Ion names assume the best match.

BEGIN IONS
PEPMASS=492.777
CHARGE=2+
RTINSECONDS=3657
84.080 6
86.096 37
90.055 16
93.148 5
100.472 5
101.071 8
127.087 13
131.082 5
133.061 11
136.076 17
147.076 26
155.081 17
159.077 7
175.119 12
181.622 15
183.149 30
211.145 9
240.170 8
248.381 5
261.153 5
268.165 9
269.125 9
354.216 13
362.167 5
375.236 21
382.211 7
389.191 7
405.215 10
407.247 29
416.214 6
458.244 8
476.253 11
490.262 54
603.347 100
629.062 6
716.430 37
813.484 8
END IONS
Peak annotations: 86.096 (Imm-L/I) | 127.087 (internal-GP-CO) | 155.081 (internal-GP) | 175.119 (y1+) | 183.149 (internal-PI-CO) | 211.145 (internal-PI) | 268.165 (internal-GPI) | 269.125 (b4+) | 354.216 (a5+) | 375.236 (y3+) | 382.211 (b5+) | 407.247 (y7++) | 490.262 (y4+) | 603.347 (y5+) | 716.430 (y6+) | 813.484 (y7+)
Candidate: GGGPILDSLR
Assignment confidence: confident
Other possibilities: none
Modified residues: none | Elemental formula: C42H73N13O14 | Cleavages seen: 6 of 9 | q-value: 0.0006 | Organism: Arabidopsis thaliana | Residues the ladder does not order: S8-L9

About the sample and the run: In terms of species, the sample is from Arabidopsis thaliana. Immunoprecipitation of tagged DCS proteins, on-bead Lys-C/trypsin digestion, StageTip cleanup; Easy-nLC 1200 with a 35 cm C18 column, 75 min gradient; Orbitrap Eclipse DDA with HCD fragmentation and ion-trap MS2. The sample: genotype: DCS1 overexpression (YFP tag); treatment: immunoprecipitation bait DCS1 (YFP tag). Proteins were cut into peptides with trypsin. The spectra were recorded with HCD fragmentation.